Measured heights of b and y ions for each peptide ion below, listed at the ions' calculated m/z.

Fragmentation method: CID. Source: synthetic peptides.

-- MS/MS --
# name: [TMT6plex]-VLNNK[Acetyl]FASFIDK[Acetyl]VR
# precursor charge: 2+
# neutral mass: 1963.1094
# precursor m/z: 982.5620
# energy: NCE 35
Product m/z|relative abundance [%]|Annotation
329.239|30|b1
442.323|22|b2
444.293|100|y3
489.274|1|y8^2+
529.813|4|b7^2+
556.366|23|b3
559.320|15|y4
573.329|2|b8^2+
646.864|2|b9^2+
670.409|17|b4
672.404|11|y5
704.883|2|y11^2+
818.446|4|y13^2+
819.472|18|y6
840.514|63|b5
845.972|1|b12^2+
906.504|40|y7
977.541|5|y8
987.582|11|b6
1058.620|35|b7
1124.610|55|y9
1145.652|19|b8
1292.720|11|b9
1294.715|29|y10
1405.804|18|b10
1408.758|27|y11
1520.831|69|b11
1522.801|48|y12
1635.885|57|y13
1690.937|6|b12
1790.005|17|b13

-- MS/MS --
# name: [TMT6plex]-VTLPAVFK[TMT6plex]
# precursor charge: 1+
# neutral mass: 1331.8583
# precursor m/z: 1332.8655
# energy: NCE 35
Product m/z|relative abundance [%]|Annotation
376.276|3|y1
430.286|7|b2
523.344|17|y2
543.370|24|b3
622.413|11|y3
640.423|3|b4
693.450|3|y4
711.460|23|b5
790.502|100|y5
810.529|37|b6
903.586|18|y6
957.597|27|b7
1004.634|44|y7

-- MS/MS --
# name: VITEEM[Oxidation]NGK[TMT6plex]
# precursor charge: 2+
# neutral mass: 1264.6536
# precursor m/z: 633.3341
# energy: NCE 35
Product m/z|relative abundance [%]|Annotation
213.160|4|b2
314.207|5|b3
347.691|1|y4^2+
376.276|22|y1
412.213|8|y5^2+
433.297|29|y2
443.250|4|b4
476.734|9|y6^2+
527.258|100|y7^2+
547.340|30|y3
572.293|13|b5
583.800|20|y8^2+
694.376|23|y4
719.328|9|b6
823.418|22|y5
833.371|10|b7
890.392|6|b8
952.461|10|y6
1053.508|12|y7

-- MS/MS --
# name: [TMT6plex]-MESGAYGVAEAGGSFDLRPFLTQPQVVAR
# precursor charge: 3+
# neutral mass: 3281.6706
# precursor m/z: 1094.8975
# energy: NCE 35
Product m/z|relative abundance [%]|Annotation
361.211|2|b1
490.253|6|b2
577.285|3|b3
628.362|1|y11^2+
634.307|4|b4
669.404|7|y6
705.344|8|b5
706.412|5|y12^2+
762.954|100|y13^2+
797.463|3|y7
820.468|2|y14^2+
868.407|10|b6
894.002|3|y15^2+
898.510|5|y8
925.429|12|b7
937.518|4|y16^2+
966.029|6|y17^2+
994.539|9|y18^2+
1011.595|8|y9
1014.488|14|b18^2+
1024.497|12|b8
1030.058|39|y19^2+
1063.015|52|b19^2+
1095.534|1|b9
1130.098|6|y21^2+
1136.549|3|b20^2+
1158.663|3|y10
1179.632|3|y22^2+
1193.091|4|b21^2+
1208.143|10|y23^2+
1224.577|12|b10
1243.615|4|b22^2+
1255.716|31|y11
1289.674|8|y24^2+
1295.614|4|b11
1307.644|19|b23^2+
1325.193|2|y25^2+
1352.635|4|b12
1353.703|8|y26^2+
1356.171|1|b24^2+
1397.220|20|y27^2+
1409.657|3|b13
1420.200|2|b25^2+
1461.741|9|y28^2+
1469.734|4|b26^2+
1496.689|2|b14
1519.268|5|b27^2+
1524.901|7|y13
1554.787|10|b28^2+
1643.757|1|b15
1758.784|33|b16

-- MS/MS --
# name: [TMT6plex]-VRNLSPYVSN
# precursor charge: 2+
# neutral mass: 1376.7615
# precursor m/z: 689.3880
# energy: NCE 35
Product m/z|relative abundance [%]|Annotation
220.093|4|y2
319.161|2|y3
329.239|4|b1
400.253|6|b5^2+
448.779|6|b6^2+
482.225|2|y4
485.340|4|b2
525.272|1|y9^2+
530.311|100|b7^2+
579.277|93|y5
599.383|7|b3
623.361|60|b9^2+
666.309|12|y6
712.467|8|b4
799.499|34|b5
893.436|1|y8
896.552|1|b6
1049.537|3|y9
1059.615|24|b7
1158.683|20|b8
1245.715|2|b9

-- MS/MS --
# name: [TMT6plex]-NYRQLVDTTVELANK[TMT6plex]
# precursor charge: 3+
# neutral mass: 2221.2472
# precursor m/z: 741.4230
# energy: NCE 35
Product m/z|relative abundance [%]|Annotation
332.192|2|b3^2+
344.213|2|b1
376.276|21|y1
396.222|1|b4^2+
402.245|1|y5^2+
452.764|3|b5^2+
490.319|29|y2
502.303|6|y7^2+
552.827|2|y8^2+
559.811|100|b7^2+
561.356|46|y3
610.335|8|b8^2+
659.874|5|y10^2+
660.859|27|b9^2+
663.378|5|b3
674.440|29|y4
710.393|38|b10^2+
716.416|5|y11^2+
774.915|98|b11^2+
780.446|2|y12^2+
791.436|2|b4
803.482|26|y5
831.457|57|b12^2+
858.496|4|y13^2+
866.975|44|b13^2+
902.551|10|y6
904.520|4|b5
923.997|12|b14^2+
940.028|4|y14^2+
1003.599|7|y7
1104.646|21|y8
1118.616|3|b7
1219.673|2|y9
1320.711|2|b9
1419.779|2|b10
1548.822|2|b11